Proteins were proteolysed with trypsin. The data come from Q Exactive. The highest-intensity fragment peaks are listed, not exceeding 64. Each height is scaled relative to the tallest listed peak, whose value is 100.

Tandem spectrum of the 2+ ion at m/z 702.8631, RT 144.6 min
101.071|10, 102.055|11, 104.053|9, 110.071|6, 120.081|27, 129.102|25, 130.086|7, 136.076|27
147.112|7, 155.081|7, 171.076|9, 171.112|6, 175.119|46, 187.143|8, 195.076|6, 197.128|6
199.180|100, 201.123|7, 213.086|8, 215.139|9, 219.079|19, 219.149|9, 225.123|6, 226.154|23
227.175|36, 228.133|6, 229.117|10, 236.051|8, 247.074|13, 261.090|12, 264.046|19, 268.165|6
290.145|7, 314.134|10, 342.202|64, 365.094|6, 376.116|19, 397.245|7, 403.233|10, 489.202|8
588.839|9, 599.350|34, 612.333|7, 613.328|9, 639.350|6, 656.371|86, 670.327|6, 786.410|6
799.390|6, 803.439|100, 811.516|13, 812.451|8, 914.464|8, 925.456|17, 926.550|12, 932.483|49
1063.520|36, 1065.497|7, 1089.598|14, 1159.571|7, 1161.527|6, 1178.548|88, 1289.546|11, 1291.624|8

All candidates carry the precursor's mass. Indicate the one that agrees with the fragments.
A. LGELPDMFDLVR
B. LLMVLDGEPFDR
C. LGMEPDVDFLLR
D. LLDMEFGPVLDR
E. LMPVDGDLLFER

D, i.e. LLDMEFGPVLDR. In terms of matched b and y ions, the counts are 3 for A, 5 for B, 3 for C, 12 for D and 2 for E.

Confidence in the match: 0.99
Fragment assignments: 102.055 -> imm. E | 104.053 -> imm. M | 120.081 -> imm. F | 155.081 -> int GP | 175.119 -> y1 | 197.128 -> int PV | 199.180 -> a2 | 201.123 -> int LD-28 | 219.079 -> int DM-28 | 227.175 -> b2 | 229.117 -> int LD | 247.074 -> int DM | 261.090 -> int ME | 290.145 -> y2 | 342.202 -> b3 | 376.116 -> int DME | 403.233 -> y3 | 489.202 -> int LDME | 599.350 -> y5 | 639.350 -> y6-17 | 656.371 -> y6 | 786.410 -> y7-17 | 803.439 -> y7 | 914.464 -> y8-18 | 932.483 -> y8 | 1063.520 -> y9 | 1161.527 -> y10-17 | 1178.548 -> y10 | 1291.624 -> y11